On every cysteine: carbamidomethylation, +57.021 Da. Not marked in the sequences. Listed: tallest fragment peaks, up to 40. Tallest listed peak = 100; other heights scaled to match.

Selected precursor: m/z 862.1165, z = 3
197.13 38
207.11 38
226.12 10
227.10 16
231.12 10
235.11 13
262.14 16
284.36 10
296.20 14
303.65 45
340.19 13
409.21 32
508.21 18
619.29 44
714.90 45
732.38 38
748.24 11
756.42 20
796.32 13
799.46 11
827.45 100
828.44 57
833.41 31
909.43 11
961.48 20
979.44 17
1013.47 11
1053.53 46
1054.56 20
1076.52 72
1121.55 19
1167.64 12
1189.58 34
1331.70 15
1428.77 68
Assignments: {"619.29": "y5", "732.38": "y6", "833.41": "y7", "961.48": "y8", "1076.52": "y9", "1189.58": "y10", "1331.70": "y12", "1121.55": "y21++", "756.42": "b6", "827.45": "b7", "1053.53": "b9", "799.46": "a7", "227.10": "int PE", "340.19": "int PEL"}
Candidate: RWTQIAAPELSAALDQTIGNSWR (confidence 99%)
Molecular formula: C114H178N34O35
Precursor error: +3.2 ppm
Explained intensity: 49%
Backbone bonds with an ion: 11 of 22
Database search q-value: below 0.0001
Source protein: Alpha-1,4 glucan phosphorylase (IGS65_001035, A0AAX1K3M9)
Measured neutral mass: 2583.328 Da

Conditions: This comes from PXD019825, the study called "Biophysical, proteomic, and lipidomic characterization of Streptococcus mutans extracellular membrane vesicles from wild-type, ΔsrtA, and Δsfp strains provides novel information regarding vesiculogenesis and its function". The sample material stems from Streptococcus mutans serotype C. Experimental condition: material: cytoplasmic membrane; medium: Terleckyj defined medium; genotype: sfp deletion. Proteins were cut into peptides with trypsin. MS used: Q Exactive HF.